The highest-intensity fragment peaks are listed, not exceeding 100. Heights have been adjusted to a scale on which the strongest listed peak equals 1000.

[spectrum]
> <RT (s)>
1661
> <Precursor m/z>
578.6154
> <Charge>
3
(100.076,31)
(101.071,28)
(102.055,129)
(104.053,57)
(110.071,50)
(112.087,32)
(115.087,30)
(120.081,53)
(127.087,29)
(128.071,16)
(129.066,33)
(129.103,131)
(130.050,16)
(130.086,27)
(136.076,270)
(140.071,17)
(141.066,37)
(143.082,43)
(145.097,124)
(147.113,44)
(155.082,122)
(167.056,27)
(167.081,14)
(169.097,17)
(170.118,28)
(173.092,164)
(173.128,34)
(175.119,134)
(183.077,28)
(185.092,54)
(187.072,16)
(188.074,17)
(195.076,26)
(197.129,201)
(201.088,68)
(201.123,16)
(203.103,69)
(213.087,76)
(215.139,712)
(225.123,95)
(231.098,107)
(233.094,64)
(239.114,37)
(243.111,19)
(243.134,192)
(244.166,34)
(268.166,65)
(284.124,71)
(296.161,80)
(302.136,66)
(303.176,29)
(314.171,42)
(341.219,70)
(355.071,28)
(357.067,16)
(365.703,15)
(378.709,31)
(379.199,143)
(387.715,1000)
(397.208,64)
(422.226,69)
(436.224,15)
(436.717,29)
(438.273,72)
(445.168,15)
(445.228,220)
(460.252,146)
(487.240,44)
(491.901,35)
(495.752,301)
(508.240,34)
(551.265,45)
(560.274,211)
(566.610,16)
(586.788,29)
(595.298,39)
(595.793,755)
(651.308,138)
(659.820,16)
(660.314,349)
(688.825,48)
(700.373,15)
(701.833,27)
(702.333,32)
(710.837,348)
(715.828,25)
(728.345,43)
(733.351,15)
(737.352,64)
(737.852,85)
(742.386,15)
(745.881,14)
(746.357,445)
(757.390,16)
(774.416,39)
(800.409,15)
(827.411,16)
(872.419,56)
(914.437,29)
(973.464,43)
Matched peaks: y1 +R = 175.119 | y4 +PTS = 460.252 | y7 +GTR = 774.416 | y7^2 = 387.715 | y8^2 +N(+0.98) = 445.228 | y9^2 +T = 495.752 | y10^2 +E = 560.274 | y11^2 +A = 595.793 | y12^2 +E = 660.314 | y13^2 +T = 710.837 | y14^2 +A = 746.357 | b2 +EL = 243.134 | b3 +A = 314.171 | y6-17 = 700.373 | y7-17 = 757.390 | y7-18^2 = 378.709 | y7-17^2 = 379.199 | y8-17 = 872.419 | y8-18^2 = 436.224 | y8-17^2 = 436.717 | y9-17 = 973.464 | y9-17^2 = 487.240 | y10-18^2 = 551.265 | y11-18^2 = 586.788 | y12-18^2 = 651.308 | y13-18^2 = 701.833 | y14-18^2 = 737.352 | b2-18 = 225.123 | b3-18 = 296.161 | b4-18 = 397.208 | a1 = 102.055 | a2 = 215.139 | AT-28 internal = 145.097 | AT-18 internal = 155.082 | AT internal = 173.092 | EA-18 internal = 183.077 | EA internal = 201.088 | TE-28 internal = 203.103 | TE-18 internal = 213.087 | TE internal = 231.098 | ATE-18 internal = 284.124 | ATE internal = 302.136 | Imm-R-17 = 112.087 | y13-18^2 iso1 = 702.333 | y14-18^2 iso1 = 737.852
Interpretation: ELATEAETN(+0.98)GTRPTSR, 0.99
PTMs: deamidation on N9; Monoisotopic mass: 1732.8228 Da; Intensity explained: 76%; Cleavages seen: 10 of 15; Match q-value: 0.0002; Source protein: Uncharacterized protein CG4951 (CG4951, A1A708); Position in protein: 138-153; Protein's organism: Drosophila melanogaster; Neutral mass: 1732.824 Da; Order taken from the database: E1-L2, G10-R12, P13-S15

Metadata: Species of origin: Drosophila melanogaster. Digestion: trypsin. Fragmentation: HCD; instrument: Q Exactive.